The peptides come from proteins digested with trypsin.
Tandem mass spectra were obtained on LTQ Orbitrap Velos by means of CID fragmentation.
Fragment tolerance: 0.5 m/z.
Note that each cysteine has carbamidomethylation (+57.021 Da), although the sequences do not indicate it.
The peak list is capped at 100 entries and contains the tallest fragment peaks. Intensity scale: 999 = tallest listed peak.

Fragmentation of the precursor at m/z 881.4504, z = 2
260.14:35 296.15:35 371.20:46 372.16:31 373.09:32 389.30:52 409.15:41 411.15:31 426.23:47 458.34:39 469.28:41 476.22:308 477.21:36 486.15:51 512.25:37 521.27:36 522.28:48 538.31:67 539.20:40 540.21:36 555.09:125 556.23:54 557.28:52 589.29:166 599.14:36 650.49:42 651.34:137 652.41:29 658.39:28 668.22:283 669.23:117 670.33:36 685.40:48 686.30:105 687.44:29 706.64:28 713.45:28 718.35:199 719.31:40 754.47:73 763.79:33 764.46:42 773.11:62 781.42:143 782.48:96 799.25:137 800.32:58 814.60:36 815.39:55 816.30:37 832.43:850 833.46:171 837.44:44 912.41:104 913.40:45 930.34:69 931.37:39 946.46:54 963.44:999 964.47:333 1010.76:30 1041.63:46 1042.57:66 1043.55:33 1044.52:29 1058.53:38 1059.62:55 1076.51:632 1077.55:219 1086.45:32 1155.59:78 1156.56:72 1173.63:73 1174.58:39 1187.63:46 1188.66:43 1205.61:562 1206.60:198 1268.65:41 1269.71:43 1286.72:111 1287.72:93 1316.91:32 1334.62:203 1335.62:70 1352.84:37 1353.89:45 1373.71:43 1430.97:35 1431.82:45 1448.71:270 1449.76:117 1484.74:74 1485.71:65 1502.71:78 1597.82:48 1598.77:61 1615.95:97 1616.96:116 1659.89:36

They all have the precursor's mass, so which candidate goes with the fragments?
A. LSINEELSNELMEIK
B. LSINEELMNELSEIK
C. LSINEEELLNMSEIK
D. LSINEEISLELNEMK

Option B. Ion types: b and y; matched: 16 for A, 24 for B, 19 for C and 15 for D.

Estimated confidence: 0.99
Fragment ions: 260.14 (y2); 296.15 (b3-H2O); 371.20 (y3-H2O); 389.30 (y3); 411.15 (b4-NH3); 476.22 (y4); 477.21 (y4 iso1); 557.28 (b5); 589.29 (y5); 658.39 (a6); 668.22 (b6-H2O); 686.30 (b6); 687.44 (b6 iso1); 718.35 (y6); 719.31 (y6 iso1); 781.42 (b7-H2O or y13²⁺); 799.25 (b7); 800.32 (b7 iso1); 815.39 (y7-NH3); 816.30 (y7-NH3 iso1); 832.43 (y7); 833.46 (y7 iso1); 912.41 (b8-H2O); 930.34 (b8); 931.37 (b8 iso1); 946.46 (y8-NH3); 963.44 (y8); 964.47 (y8 iso1); 1044.52 (b9); 1058.53 (y9-H2O); 1076.51 (y9); 1077.55 (y9 iso1); 1155.59 (b10-H2O); 1173.63 (b10); 1174.58 (b10 iso1); 1187.63 (y10-H2O); 1188.66 (y10-H2O iso1); 1205.61 (y10); 1206.60 (y10 iso1); 1268.65 (b11-H2O); 1286.72 (b11); 1287.72 (b11 iso1); 1334.62 (y11); 1335.62 (y11 iso1); 1373.71 (b12); 1448.71 (y12); 1449.76 (y12 iso1); 1484.74 (b13-H2O); 1502.71 (b13); 1597.82 (b14-H2O); 1598.77 (b14-NH3); 1615.95 (b14); 1616.96 (b14 iso1)